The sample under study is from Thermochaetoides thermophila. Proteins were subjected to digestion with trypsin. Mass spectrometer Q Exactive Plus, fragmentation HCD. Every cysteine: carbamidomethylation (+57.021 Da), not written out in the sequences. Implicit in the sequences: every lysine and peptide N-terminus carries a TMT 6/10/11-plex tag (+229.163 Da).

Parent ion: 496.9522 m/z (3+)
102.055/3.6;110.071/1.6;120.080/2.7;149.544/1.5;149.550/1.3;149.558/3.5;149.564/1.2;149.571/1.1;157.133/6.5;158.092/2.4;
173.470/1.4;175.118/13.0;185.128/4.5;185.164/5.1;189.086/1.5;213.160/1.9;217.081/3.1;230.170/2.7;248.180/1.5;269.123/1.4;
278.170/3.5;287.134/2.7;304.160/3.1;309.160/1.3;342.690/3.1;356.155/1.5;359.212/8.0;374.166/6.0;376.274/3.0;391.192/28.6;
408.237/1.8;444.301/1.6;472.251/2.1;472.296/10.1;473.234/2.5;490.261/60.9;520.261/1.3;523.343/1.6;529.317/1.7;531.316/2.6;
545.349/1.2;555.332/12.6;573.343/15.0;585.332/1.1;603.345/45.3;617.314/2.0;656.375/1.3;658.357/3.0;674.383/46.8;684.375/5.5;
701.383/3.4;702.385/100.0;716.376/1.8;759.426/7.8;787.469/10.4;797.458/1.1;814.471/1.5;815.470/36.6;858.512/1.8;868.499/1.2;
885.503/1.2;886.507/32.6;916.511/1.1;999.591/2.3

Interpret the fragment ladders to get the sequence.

The precursor ion at m/z 496.9522 carries charge 3+, so its neutral mass is 1487.835 Da.

With water plus a proton (19.018) as the starting point, the y ladder from the C-terminus reads:
y1 175.118: +156.100 = R
y2 304.160: +129.042 = E
y3 391.192: +87.032 = S
y4 490.261: +99.069 = V
y5 603.345: +113.084 = L/I
y6 674.383: +71.038 = A
y7 787.469: +113.086 = L/I
y8 916.511: +129.042 = E
MH+ minus the last y ion: 572.33 = an unread stretch

The b ions, taken from the N-terminus, build up from a proton (1.007):
b1 359.212: +358.205 = E with the terminal +229.16
b2 472.296: +113.084 = L/I
b3 573.343: +101.047 = T
b4 702.385: +129.042 = E
b5 815.470: +113.085 = L/I
b6 886.507: +71.037 = A
b7 999.591: +113.084 = L/I

ELTELAIVSER is the matched peptide, and its calculated mass is 1487.840 Da. The masses do not tell L from I, so that choice is not read from the ladders.

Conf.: 99%
Assigned peaks: 102.055 = immonium E, 157.133 = LA-CO internal, 158.092 = y1-NH3, 175.118 = y1, 185.128 = LA internal, 185.164 = IV-CO internal, 189.086 = SE-CO internal, 213.160 = IV internal, 217.081 = SE internal, 230.170 = whole tag, 287.134 = y2-NH3, 304.160 = y2, 359.212 = b1, 374.166 = y3-NH3, 391.192 = y3, 444.301 = a2, 472.251 = y4-H2O, 472.296 = b2, 473.234 = y4-NH3, 490.261 = y4, 545.349 = a3, 555.332 = b3-H2O, 573.343 = b3, 585.332 = y5-H2O, 603.345 = y5, 656.375 = y6-H2O, 674.383 = y6, 684.375 = b4-H2O, 702.385 = b4, 787.469 = y7, 797.458 = b5-H2O, 815.470 = b5, 858.512 = a6, 868.499 = b6-H2O, 886.507 = b6, 916.511 = y8, 999.591 = b7